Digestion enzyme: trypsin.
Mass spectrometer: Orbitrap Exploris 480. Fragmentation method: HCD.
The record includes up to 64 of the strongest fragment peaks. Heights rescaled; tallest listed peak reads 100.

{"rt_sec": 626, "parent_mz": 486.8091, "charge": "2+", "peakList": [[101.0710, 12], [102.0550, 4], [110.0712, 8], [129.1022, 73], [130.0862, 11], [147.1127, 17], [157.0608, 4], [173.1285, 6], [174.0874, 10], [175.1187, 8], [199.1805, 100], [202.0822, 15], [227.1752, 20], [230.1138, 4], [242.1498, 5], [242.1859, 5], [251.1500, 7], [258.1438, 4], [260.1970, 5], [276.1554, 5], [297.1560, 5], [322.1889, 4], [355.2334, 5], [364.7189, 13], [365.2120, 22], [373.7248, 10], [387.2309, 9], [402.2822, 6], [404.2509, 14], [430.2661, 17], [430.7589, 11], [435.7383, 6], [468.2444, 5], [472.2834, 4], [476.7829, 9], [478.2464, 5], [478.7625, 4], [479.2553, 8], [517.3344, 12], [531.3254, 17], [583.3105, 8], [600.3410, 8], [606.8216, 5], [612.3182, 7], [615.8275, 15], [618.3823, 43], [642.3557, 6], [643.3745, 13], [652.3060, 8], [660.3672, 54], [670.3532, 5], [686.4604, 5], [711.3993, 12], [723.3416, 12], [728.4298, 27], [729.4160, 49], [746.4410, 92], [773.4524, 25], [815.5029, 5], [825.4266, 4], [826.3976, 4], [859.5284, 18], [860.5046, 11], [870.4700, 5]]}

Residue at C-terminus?
Lysine [K].

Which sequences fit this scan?
LIQTLKEK [high]

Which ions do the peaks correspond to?
101.07 [Q immonium], 102.06 [E immonium], 129.10 [y1-H2O], 130.09 [y1-NH3], 147.11 [y1], 199.18 [a2], 227.18 [b2], 230.11 [int. QT], 242.15 [int. IQ], 242.19 [int. LK], 258.14 [y2-H2O], 276.16 [y2], 355.23 [b3], 364.72 [y6-H2O 2+], 365.21 [y6-NH3 2+], 373.72 [y6 2+], 404.25 [y3], 430.27 [y7 2+], 517.33 [y4], 618.38 [y5], 728.43 [y6-H2O], 729.42 [y6-NH3], 746.44 [y6], 859.53 [y7]

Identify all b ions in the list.
b2 and b3.

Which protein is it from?
Ribosomal RNA small subunit methyltransferase I (rsmI, B2UPG8), residues 99 to 106.

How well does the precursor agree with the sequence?
theoretical_mz=486.8080; error=+2.2 ppm.